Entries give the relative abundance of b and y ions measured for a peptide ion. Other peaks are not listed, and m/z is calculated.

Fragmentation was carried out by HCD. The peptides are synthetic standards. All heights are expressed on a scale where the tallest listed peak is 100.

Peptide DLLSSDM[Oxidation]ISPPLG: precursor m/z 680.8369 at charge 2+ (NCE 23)
189.123,2% [y2];
229.118,12% [b2];
286.176,12% [y3];
342.202,10% [b3];
383.229,100% [y4];
429.234,4% [b4];
470.261,17% [y5];
631.293,2% [b6];
730.380,1% [y7];
778.329,4% [b7];
845.407,1% [y8];
891.413,7% [b8];
932.439,2% [y9];
978.445,21% [b9];
1019.471,5% [y10];
1075.498,3% [b10]

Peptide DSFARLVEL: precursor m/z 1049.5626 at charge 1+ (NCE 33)
350.135,15% [b3];
421.172,8% [b4];
577.273,19% [b5];
690.357,7% [b6];
918.468,25% [b8];
934.536,100% [y8]

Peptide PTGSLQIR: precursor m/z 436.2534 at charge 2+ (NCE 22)
175.119,4% [y1];
199.108,34% [b2];
256.129,3% [b3];
288.203,2% [y2];
343.161,3% [b4];
387.727,3% [y7^2];
416.262,5% [y3];
456.245,2% [b5];
529.346,7% [y4];
584.304,2% [b6];
616.378,8% [y5];
673.399,100% [y6];
697.388,1% [b7];
774.447,78% [y7]

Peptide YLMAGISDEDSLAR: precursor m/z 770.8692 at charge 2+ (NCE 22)
175.119,3% [y1];
246.156,4% [y2];
277.155,56% [b2];
408.195,29% [b3];
446.272,6% [y4];
479.232,16% [b4];
536.254,16% [b5];
561.299,4% [y5];
567.275,8% [y11^2];
632.796,63% [y12^2];
649.338,29% [b6];
689.338,5% [y13^2];
690.342,5% [y6];
736.370,7% [b7];
805.369,20% [y7];
851.397,3% [b8];
892.401,100% [y8];
980.439,2% [b9];
1005.485,22% [y9];
1062.506,77% [y10];
1133.543,60% [y11];
1264.584,43% [y12];
1295.582,4% [b12]

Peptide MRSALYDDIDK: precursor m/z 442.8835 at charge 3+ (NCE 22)
147.113,6% [y1];
223.613,5% [b4^2];
245.629,1% [y4^2];
262.140,10% [y2];
280.155,6% [b5^2];
288.149,1% [b2];
303.142,6% [y5^2];
361.686,4% [b6^2];
375.181,2% [b3];
375.224,10% [y3];
384.674,32% [y6^2];
419.200,2% [b7^2];
441.216,3% [y7^2];
446.218,61% [b4];
490.251,24% [y4];
559.302,100% [b5];
598.301,3% [y10^2];
605.278,85% [y5];
722.365,9% [b6];
768.341,59% [y6];
837.392,2% [b7];
881.425,2% [y7]

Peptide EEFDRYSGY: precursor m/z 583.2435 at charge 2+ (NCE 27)
182.081,72% [y1];
239.103,63% [y2];
259.092,23% [b2];
326.135,12% [y3];
454.201,16% [y7^2];
489.198,3% [y4];
645.299,19% [y5];
677.289,5% [b5];
760.326,45% [y6];
840.352,7% [b6];
907.394,100% [y7];
927.384,14% [b7];
984.406,17% [b8];
1036.437,7% [y8]

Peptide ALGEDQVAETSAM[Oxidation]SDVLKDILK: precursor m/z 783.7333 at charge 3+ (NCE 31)
147.113,30% [y1];
185.128,62% [b2];
242.150,28% [b3];
260.197,29% [y2];
371.193,9% [b4];
373.281,13% [y3];
486.219,10% [b5];
488.308,21% [y4];
589.328,9% [y10^2];
614.278,7% [b6];
616.403,15% [y5];
624.847,8% [y11^2];
668.363,15% [y12^2];
713.346,9% [b7];
718.887,28% [y13^2];
729.487,12% [y6];
783.408,39% [y14^2];
818.927,100% [y15^2];
828.555,10% [y7];
868.461,41% [y16^2];
932.490,15% [y17^2];
943.582,8% [y8];
990.004,21% [y18^2];
1030.614,18% [y9];
1054.525,8% [y19^2];
1083.036,60% [y20^2];
1177.650,13% [y10];
1248.687,11% [y11];
1335.719,13% [y12];
1436.766,13% [y13];
1565.809,8% [y14];
1636.846,9% [y15]

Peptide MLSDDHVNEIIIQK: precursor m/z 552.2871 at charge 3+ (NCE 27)
147.113,4% [y1];
245.132,12% [b2];
275.171,6% [y2];
388.255,5% [y3];
501.340,4% [y4];
547.322,4% [y9^2];
604.835,6% [y10^2];
614.424,2% [y5];
662.349,4% [y11^2];
699.277,1% [b6];
705.865,100% [y12^2];
743.466,2% [y6];
762.407,49% [y13^2];
857.509,7% [y7];
956.578,3% [y8]